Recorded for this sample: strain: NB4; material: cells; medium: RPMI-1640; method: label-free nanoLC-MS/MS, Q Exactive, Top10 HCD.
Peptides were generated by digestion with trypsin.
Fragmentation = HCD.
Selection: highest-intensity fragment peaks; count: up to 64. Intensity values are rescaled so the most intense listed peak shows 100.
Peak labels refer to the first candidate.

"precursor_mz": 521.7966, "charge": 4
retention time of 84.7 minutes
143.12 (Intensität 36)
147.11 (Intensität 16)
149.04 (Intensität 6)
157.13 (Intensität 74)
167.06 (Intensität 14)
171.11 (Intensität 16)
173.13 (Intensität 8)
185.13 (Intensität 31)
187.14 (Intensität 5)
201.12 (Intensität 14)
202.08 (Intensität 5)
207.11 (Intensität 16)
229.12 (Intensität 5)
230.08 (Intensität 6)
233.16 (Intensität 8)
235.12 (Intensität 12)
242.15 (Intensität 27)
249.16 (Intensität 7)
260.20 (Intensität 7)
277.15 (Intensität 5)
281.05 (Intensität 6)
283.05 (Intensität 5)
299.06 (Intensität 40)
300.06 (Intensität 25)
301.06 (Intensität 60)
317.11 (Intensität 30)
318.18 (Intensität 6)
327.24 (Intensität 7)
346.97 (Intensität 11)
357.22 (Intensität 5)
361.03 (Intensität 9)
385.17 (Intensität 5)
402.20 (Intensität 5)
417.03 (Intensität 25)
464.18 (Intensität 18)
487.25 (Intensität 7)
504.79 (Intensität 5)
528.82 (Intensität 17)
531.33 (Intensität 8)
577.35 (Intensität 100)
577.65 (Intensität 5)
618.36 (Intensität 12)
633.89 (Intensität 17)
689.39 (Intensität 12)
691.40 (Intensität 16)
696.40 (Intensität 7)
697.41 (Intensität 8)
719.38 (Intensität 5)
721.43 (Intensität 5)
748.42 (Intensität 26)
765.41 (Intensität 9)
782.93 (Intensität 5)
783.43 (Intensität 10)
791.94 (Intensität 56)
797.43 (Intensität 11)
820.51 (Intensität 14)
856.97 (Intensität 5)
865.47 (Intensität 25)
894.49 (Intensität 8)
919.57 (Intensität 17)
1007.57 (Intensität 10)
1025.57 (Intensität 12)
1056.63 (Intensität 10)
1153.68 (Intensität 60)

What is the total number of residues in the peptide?
Residue count: 19.

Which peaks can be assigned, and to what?
577.35 y10(2+); 157.13 a2; 1153.68 y10; 791.94 y14(2+); 143.12 int. LG-CO; 185.13 b2; 317.11 int. SND; 242.15 b3; 748.42 y13(2+); 865.47 y15(2+); 464.18 int. FSND; 528.82 y9(2+); 633.89 y11(2+); 919.57 y8; 691.40 y12(2+); 171.11 int. LG; 147.11 y1; 201.12 y4-NH3(2+); 820.51 y7; 235.12 int. PH; 783.43 y14-NH3(2+); 1056.63 y9; 260.20 y2; 230.08 int. ND; 318.18 int. GLF; 202.08 int. SN; 856.97 y15-NH3(2+); 229.12 int. DI; 782.93 y14-H2O(2+); 721.43 y6

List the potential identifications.
1. ALGLFSNDIPHVVRFSALK	firm

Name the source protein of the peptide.
WD repeat-containing protein 36 (WDR36, Q8NI36), residues 19 to 37.

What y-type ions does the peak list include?
y1, y2, y6, y7, y8, y9, y10, y11, y12, y13, y14 and y15.

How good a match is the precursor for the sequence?
By calculation the m/z is 521.7967, which means an error of -0.3 ppm.

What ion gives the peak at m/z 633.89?
m/z 633.89 is y11(2+): the last 11 residues (IPHVVRFSALK), charge 2+.